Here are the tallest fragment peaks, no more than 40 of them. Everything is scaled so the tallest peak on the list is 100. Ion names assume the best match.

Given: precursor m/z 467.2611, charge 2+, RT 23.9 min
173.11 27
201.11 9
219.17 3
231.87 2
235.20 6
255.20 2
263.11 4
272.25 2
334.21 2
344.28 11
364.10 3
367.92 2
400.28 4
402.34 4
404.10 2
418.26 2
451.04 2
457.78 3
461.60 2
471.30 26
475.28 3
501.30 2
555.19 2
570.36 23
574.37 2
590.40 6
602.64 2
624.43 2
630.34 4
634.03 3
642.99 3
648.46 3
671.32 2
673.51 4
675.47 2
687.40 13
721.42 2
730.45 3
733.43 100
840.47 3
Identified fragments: {"173.11": "a2", "201.11": "b2", "255.20": "y2-NH3", "272.25": "y2", "364.10": "b3", "400.28": "y3", "471.30": "y4", "570.36": "y5", "733.43": "y6"}
Matches:
- TVYVAQPR (0.99)
Mods: none
Formula: C42H68N12O12
Theoretical neutral mass: 932.5080 Da
Mass error: -0.3 ppm
Precursor neutral mass: 932.508 Da
Order not shown by the fragments: T1-V2, P7-R8

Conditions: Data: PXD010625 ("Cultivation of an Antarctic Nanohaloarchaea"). Sample conditions: run type: fraction series; organism: Candidatus Nanohaloarchaeum antarcticus with Halorubrum lacusprofundi (enrichment co-culture); material: cells (whole cell protein extract); extract: SDS-PAGE gel slice, in-gel trypsin digest; fraction: gel slice below 52 kDa. Proteolytic enzyme: trypsin. Source instrument: Orbitrap Fusion Lumos. Low-resolution MS/MS; allow 0.5 m/z on fragment masses.